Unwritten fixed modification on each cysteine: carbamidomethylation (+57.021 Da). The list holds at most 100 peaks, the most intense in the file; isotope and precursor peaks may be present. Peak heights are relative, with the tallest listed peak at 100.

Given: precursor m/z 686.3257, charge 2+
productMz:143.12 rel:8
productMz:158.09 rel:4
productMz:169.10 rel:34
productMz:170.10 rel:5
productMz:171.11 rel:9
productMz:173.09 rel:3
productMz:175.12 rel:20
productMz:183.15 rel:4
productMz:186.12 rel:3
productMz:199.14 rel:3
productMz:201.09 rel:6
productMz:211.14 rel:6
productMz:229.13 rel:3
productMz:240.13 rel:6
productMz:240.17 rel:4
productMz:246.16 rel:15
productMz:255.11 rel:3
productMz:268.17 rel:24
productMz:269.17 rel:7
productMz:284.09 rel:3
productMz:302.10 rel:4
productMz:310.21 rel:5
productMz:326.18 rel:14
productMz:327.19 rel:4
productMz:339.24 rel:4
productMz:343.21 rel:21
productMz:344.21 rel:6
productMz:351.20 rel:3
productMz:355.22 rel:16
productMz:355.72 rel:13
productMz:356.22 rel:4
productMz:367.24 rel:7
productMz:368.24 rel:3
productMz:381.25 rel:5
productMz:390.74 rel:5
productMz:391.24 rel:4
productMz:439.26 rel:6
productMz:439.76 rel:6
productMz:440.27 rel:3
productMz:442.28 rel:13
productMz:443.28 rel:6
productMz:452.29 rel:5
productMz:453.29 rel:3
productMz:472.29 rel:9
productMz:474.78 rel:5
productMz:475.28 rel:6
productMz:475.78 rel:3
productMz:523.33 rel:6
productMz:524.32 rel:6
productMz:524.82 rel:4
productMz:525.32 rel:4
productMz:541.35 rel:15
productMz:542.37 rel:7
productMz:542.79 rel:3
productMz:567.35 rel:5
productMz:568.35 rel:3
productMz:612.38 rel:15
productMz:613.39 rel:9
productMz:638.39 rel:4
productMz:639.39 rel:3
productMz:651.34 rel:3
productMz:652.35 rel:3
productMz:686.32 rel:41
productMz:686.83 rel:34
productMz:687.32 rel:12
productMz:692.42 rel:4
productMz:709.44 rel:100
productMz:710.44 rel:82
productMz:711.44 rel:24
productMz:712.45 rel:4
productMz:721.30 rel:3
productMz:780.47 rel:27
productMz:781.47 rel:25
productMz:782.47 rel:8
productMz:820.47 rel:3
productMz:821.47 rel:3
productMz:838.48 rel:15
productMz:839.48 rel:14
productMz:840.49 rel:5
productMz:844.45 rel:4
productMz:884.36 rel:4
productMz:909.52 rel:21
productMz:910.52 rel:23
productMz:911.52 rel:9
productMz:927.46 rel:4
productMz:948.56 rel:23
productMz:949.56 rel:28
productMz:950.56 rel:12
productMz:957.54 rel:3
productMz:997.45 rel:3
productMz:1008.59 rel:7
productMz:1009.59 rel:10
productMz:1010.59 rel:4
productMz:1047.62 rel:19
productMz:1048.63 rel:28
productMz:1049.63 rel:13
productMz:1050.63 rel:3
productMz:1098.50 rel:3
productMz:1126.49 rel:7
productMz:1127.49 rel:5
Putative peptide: [Acetyl]-MDRFEYIEAR
Reliability: 0.90
Molecular formula: C60H90N16O19S; Share of listed intensity explained: 15%; Cleavages seen: 6 of 9; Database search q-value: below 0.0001; Protein: Vacuolar protein-sorting-associated protein 36 (101747178, A0A8R1WKQ9); Organism: Bombyx mori; Neutral mass: 1370.637 Da; Order not shown by the fragments: M1-R3, F4-E5
Marked peaks: 158.09 y1-NH3, 175.12 y1, 229.13 y2-NH3, 246.16 y2, 651.34 y5, 686.32 precursor++, 686.83 precursor++ isotope, 687.32 precursor++ 2nd isotope, 721.30 b5, 884.36 b6, 927.46 y7, 997.45 b7, 1098.50 a8, 1126.49 b8, 1127.49 b8 isotope
Probably co-isolated: KEPLVAAAPAVVAEPAVVPAR (3+, m/z 685.74): 343.21 y3, 442.28 y4, 541.35 y5, 567.35 b5, 612.38 y6, 638.39 b6, 709.44 y7, 780.47 b8, 838.48 y8, 909.52 y9, 948.56 b10, 1008.59 y10, 1047.62 b11

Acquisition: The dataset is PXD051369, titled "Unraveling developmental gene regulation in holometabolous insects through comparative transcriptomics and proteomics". Taxonomy: Bombyx mori. Sample details: material: whole animal; time: pupa, day 3 post-pupation; stage: pupa. Digestion: trypsin. MS2 spectra: HCD, acquired on Orbitrap Exploris 480.